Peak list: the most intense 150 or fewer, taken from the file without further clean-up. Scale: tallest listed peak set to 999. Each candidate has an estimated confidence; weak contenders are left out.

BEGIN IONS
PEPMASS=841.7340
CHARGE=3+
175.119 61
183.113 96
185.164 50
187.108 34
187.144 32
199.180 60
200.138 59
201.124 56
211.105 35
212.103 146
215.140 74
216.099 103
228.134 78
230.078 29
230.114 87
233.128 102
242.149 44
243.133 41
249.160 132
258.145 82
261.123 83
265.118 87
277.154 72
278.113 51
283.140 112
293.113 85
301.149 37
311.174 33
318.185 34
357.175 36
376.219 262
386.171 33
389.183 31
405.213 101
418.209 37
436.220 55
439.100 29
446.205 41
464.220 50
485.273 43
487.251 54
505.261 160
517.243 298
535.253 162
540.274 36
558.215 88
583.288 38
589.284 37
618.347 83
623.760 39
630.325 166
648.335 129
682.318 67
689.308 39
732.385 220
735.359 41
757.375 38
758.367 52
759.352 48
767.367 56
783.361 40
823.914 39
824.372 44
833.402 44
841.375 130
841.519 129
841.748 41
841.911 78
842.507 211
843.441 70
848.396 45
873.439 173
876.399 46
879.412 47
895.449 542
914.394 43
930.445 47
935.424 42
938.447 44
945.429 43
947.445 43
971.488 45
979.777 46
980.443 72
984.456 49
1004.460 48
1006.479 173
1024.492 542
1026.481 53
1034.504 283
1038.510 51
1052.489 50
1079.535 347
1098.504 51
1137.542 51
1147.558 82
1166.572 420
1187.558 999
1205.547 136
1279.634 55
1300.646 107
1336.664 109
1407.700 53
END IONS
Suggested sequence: AGTAYAISTNTD(cam)IYEYNLETQK [medium]
Fragment matches:
* 183.113 = int IS-H2O
* 200.138 = int NL-CO
* 201.124 = int IS
* 212.103 = b3-H2O
* 215.140 = int LE-CO
* 216.099 = int TN
* 228.134 = int NL
* 230.114 = b3
* 243.133 = int LE
* 249.160 = int IY-CO
* 258.145 = y2-NH3
* 265.118 = int YE-CO
* 277.154 = int IY
* 278.113 = int YN
* 283.140 = b4-H2O
* 293.113 = int YE
* 301.149 = b4
* 357.175 = int NLE
* 376.219 = y3
* 436.220 = a5
* 446.205 = b5-H2O
* 464.220 = b5
* 487.251 = y4-H2O
* 505.261 = y4
* 517.243 = b6-H2O
* 535.253 = b6
* 618.347 = y5
* 630.325 = b7-H2O
* 648.335 = b7
* 732.385 = y6
* 735.359 = b8
* 895.449 = y7
* 938.447 = y15²⁺
* 1006.479 = y8-H2O
* 1024.492 = y8
* 1147.558 = y19²⁺
* 1187.558 = y9
* 1205.547 = b12-H2O
* 1300.646 = y10

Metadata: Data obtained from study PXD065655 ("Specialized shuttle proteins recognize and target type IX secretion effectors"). Sample from Flavobacterium johnsoniae. Sample details: strain: CJ1827 (streptomycin-resistant derivative of ATCC 17061); material: cell lysate; medium: Casitone Yeast Extract (CYE); extract: anti-GFP co-immunoprecipitation after DSSO cross-linking. Enzyme used for proteolysis: trypsin. The instrument was Q Exactive Plus. Note that fragments of known charge are reported as if singly charged.